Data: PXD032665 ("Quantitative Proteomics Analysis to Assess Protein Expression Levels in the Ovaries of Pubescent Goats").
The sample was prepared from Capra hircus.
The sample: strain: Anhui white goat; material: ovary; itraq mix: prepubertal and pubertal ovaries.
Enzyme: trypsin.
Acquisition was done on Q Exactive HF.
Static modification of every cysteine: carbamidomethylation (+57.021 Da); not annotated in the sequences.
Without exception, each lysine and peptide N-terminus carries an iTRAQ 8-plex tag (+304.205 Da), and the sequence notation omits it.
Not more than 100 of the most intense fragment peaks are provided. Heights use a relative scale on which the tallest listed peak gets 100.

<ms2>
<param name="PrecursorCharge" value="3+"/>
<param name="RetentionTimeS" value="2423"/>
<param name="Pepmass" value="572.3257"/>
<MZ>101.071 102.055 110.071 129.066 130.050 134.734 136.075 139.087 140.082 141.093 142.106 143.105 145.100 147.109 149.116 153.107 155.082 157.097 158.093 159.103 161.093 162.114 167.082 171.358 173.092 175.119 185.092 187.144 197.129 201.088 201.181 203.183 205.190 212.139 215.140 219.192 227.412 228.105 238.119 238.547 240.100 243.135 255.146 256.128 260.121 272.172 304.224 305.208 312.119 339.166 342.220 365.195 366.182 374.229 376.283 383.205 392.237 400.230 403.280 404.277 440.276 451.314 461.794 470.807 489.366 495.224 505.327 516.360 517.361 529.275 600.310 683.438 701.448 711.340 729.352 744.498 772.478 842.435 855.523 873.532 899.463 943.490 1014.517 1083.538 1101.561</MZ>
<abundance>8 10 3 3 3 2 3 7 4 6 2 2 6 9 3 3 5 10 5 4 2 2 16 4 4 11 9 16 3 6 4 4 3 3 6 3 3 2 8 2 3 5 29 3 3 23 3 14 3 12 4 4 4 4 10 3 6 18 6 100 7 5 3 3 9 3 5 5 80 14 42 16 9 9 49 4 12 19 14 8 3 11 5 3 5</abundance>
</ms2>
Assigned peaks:
ion	m/z
y1 +R	175.119
y2 +P	272.172
y3 +Q	400.230
y4 +E	529.275
y5 +A	600.310
y6 +E	729.352
y7 +L	842.435
y8 +T	943.490
y9 +A	1014.517
y10 +S	1101.561
b1 +V	404.277
b2 +L	517.361
b4 +PS	701.448
b5 +A	772.478
b6 +T	873.532
y1-17	158.093
y2-17	255.146
y3-17	383.205
y6-18	711.340
y10-18	1083.538
b4-18	683.438
b6-18	855.523
a1	376.283
a2	489.366
internal-AT-18	155.082
internal-PS-28	157.097
internal-PS-18	167.082
internal-AT	173.092
internal-PS	185.092
internal-TL-28	187.144
internal-TL-18	197.129
internal-EA	201.088
internal-TL	215.140
internal-PSA-18	238.119
internal-LE	243.135
internal-PSA	256.128
internal-SAT	260.121
Imm-Q	101.071
Imm-E	102.055
Leading candidate: VLPSATLEAEQPR [confident]
Molecular formula: C68[13C]7H127N20[15N]O24
Theoretical neutral mass: 1713.9568 Da
Precursor mass error: -0.9 ppm
Explained intensity: 76%
Order taken from the database: none